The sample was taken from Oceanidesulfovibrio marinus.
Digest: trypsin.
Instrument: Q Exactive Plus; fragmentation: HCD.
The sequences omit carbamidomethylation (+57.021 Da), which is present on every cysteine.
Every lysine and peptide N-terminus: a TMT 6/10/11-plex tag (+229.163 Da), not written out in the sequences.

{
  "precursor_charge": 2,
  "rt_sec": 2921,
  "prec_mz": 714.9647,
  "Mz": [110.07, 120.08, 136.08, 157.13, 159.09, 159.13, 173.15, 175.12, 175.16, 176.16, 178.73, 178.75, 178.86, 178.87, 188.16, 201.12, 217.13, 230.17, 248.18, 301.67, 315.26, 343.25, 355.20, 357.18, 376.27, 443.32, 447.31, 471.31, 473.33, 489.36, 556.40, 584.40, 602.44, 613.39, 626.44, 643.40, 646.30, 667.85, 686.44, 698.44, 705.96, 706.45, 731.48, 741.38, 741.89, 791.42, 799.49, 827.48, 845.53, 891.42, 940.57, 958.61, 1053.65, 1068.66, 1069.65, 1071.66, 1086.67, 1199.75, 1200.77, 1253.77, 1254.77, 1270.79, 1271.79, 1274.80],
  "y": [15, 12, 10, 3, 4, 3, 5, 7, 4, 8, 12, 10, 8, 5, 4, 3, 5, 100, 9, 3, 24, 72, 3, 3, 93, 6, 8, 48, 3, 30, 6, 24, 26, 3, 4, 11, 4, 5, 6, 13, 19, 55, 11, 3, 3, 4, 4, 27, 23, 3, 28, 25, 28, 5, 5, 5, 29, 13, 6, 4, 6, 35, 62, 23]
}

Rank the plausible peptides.
LQLNELIK
Posterior probability: 99%

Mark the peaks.
376.27,y1
489.36,y2
602.44,y3
731.48,y4
845.53,y5
958.61,y6
1086.67,y7
343.25,b1
471.31,b2
584.40,b3
698.44,b4
827.48,b5
940.57,b6
1053.65,b7
1068.66,y7-H2O
1069.65,y7-NH3
315.26,a1
443.32,a2
556.40,a3
799.49,a5
705.96,p-H2O++
706.45,p-NH3++
357.18,int. LNE
230.17,tag ion

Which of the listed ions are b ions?
b1, b2, b3, b4, b5, b6 and b7.